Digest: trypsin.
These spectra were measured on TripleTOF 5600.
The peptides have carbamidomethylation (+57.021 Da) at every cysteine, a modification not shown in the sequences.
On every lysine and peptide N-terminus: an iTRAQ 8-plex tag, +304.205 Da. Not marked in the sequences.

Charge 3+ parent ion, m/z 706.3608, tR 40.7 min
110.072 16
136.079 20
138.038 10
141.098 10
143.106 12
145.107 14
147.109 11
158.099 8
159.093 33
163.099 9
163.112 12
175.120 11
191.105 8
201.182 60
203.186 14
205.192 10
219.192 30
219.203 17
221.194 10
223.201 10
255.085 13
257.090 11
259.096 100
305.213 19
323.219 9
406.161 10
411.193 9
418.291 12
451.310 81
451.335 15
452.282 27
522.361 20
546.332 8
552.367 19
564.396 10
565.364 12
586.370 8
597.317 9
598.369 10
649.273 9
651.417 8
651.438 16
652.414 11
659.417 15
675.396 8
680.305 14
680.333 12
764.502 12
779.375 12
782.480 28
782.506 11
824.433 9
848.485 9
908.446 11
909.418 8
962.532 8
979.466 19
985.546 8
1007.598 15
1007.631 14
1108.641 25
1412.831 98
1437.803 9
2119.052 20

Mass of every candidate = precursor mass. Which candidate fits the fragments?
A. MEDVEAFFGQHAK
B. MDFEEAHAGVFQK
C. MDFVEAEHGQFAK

The answer is A, MEDVEAFFGQHAK.

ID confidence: high, 99%
Labelled peaks:
451.310	y1
522.361	y2
659.417	y3
1437.803	y10
680.333	b3
908.446	b5
979.466	b6
110.072	imm H
305.213	tag ion